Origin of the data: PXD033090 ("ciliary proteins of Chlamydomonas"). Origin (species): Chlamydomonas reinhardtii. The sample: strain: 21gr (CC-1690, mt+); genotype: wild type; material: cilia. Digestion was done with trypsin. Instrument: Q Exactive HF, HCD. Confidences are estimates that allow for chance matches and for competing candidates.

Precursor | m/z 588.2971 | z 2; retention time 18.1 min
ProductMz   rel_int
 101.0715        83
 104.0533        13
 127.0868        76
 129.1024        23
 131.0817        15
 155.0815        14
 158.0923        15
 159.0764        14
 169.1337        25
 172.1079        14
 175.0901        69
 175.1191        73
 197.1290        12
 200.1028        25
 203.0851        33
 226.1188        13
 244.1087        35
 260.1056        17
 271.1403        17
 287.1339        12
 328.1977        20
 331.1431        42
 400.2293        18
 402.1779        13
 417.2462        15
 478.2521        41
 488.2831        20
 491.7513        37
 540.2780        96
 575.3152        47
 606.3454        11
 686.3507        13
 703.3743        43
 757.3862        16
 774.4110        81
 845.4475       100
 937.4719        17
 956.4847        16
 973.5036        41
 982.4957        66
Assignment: AMQAAQSALER (high, 99%)
Mods: none | Formula: C47H82N16O17S | Calculated monoisotopic mass: 1174.5765 Da | Explained intensity: 66% | Bond coverage: 8 of 10 | Source protein: Uncharacterized protein (CHLRE_03g144584v5, A0A2K3DV81) | Position in protein: 11-21 | Measured neutral mass: 1174.580 Da
Ion assignments: y8 845.4475, immonium Q 101.0715, y7 774.4110, y1 175.1191, a2 175.0901, y5 575.3152, y6 703.3743, b3 331.1431, y9 973.5036, y9-H2O^2 478.2521, b2 203.0851, internal QA 200.1028, y4 488.2831, internal QAA 271.1403, internal MQ 260.1056, y9-NH3 956.4847, y7-NH3 757.3862, internal SA-CO 131.0817, y3 417.2462, y1-NH3 158.0923, internal QA-CO 172.1079, internal SA 159.0764, b4 402.1779, immonium M 104.0533, y6-NH3 686.3507, y2-NH3 287.1339